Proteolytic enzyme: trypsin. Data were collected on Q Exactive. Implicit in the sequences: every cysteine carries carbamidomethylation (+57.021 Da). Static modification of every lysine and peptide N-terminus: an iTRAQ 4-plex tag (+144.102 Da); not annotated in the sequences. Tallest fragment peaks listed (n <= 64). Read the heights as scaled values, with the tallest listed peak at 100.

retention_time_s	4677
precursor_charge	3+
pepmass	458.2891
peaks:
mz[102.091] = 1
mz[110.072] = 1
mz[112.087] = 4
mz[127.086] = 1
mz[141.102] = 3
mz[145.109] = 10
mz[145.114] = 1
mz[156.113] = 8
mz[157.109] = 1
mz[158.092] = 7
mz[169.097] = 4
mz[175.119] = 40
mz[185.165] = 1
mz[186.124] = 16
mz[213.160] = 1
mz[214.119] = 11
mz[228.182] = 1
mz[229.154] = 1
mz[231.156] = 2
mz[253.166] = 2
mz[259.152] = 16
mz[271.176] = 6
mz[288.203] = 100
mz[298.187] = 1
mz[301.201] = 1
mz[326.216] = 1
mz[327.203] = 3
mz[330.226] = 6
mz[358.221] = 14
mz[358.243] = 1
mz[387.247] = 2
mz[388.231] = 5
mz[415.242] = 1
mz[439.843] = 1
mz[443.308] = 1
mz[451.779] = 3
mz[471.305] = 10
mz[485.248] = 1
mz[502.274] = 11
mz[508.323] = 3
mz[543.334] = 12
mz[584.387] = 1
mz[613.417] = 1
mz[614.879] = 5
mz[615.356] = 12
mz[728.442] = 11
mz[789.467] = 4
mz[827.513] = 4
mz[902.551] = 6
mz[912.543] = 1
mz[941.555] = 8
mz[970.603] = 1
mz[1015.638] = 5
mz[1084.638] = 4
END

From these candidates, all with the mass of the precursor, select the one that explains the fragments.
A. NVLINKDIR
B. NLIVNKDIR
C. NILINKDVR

Choose A, NVLINKDIR. b and y ions with a match: 12 for A, 6 for B and 3 for C.

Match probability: 0.99
Peak identities: Imm-R-NH3 = 112.087, cleaved tag = 145.109, y1-H2O = 157.109, y1-NH3 = 158.092, y1 = 175.119, internal VL-CO = 185.165, internal VL = 213.160, a1 = 231.156, b1 = 259.152, y2-NH3 = 271.176, y2 = 288.203, a2 = 330.226, b2 = 358.221, internal NK = 387.247, internal KD = 388.231, a3 = 443.308, y6++ = 451.779, b3 = 471.305, internal NKD = 502.274, y7++ = 508.323, b7++ = 543.334, b4 = 584.387, internal LINK = 613.417, internal INKD = 615.356, y5 = 789.467, y6 = 902.551, y7 = 1015.638